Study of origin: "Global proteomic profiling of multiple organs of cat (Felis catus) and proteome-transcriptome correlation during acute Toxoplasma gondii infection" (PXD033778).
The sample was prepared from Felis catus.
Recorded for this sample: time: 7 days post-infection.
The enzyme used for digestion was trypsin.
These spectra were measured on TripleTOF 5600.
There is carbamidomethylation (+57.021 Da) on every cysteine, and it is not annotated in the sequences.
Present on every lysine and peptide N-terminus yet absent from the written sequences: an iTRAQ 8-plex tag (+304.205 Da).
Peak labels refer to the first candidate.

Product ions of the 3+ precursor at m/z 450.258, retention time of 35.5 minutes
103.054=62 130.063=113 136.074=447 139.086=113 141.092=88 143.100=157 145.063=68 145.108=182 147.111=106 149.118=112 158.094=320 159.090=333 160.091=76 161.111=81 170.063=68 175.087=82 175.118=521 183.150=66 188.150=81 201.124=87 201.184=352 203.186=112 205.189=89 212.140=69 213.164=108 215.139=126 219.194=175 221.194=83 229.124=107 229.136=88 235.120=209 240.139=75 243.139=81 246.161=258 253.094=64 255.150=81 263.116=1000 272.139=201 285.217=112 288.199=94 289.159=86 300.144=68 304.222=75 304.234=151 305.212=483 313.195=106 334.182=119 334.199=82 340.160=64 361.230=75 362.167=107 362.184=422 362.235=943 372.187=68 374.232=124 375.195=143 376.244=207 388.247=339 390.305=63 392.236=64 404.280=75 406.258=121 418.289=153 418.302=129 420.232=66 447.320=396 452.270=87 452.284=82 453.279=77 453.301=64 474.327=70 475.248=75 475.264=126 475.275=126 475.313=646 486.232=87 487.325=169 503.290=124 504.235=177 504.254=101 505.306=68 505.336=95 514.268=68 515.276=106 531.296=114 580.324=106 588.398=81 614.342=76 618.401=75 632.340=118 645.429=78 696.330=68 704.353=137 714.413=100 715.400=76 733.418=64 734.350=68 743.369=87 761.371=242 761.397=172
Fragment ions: 362.235 b1, 475.313 b2, 175.118 y1, 305.212 intact tag, 447.320 a2, 158.094 y1-17, 246.161 y2, 761.371 y7, 504.235 y4, 375.195 y3, 704.353 y6, 229.124 y2-17, 743.369 y7-18, 486.232 y4-18, 588.398 b3, 645.429 b4, 372.187 y7-18(2+)
Putative peptide: GLLGSLEEAR [0.99]
Chemical formula: C51[13C]7H101N16[15N]O19; Monoisotopic mass: 1347.7665 Da; Matched intensity: 31%; Bond coverage: 8 of 9; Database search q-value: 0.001; Protein match: Rootletin-like coiled-coil domain-containing protein (CROCC, A0ABI7Z752); Protein's organism: Felis catus